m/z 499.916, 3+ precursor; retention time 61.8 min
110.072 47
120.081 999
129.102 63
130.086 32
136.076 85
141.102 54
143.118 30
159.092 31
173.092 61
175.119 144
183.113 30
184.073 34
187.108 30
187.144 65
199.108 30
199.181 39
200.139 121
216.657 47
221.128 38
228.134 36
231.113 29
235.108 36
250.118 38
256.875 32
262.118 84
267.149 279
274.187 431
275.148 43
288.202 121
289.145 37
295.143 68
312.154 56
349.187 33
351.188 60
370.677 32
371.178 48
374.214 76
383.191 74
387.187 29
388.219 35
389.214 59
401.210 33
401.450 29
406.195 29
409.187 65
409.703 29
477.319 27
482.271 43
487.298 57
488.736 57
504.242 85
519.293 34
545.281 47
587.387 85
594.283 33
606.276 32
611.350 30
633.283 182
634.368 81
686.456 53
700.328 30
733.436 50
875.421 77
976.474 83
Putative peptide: FFNLTK[+114.0429]EDDVR - 99%
Modified residues: a diglycine remnant of ubiquitin on K6; Calculated monoisotopic mass: 1496.7260 Da; Explained intensity: 56%; Bond coverage: 9 of 10; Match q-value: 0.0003; Protein match: 40S ribosomal protein S6 (A0A0F7SYU1); Observed mass: 1496.726 Da; Residues whose order the peaks leave open: none
Fragment annotation:
120.081 imm(F)
274.187 y2
267.149 a2
633.283 y5
175.119 y1
200.139 int(NL-CO)
504.242 y4
262.118 int(FN)
976.474 y7
875.421 y6
295.143 b2
409.187 b3
389.214 y3
488.736 y7 2+
545.281 y8 2+
228.134 int(NL)

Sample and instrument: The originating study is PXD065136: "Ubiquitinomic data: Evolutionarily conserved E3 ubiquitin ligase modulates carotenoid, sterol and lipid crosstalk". The sample comes from Phaffia rhodozyma. Sample conditions: strain: CBS 6938; material: cells; time: 12 h culture; extract: K-ε-GG ubiquitin remnant peptide enrichment. The proteins were cleaved with trypsin. Instrument used: Q Exactive HF-X. Fragmentation used: HCD.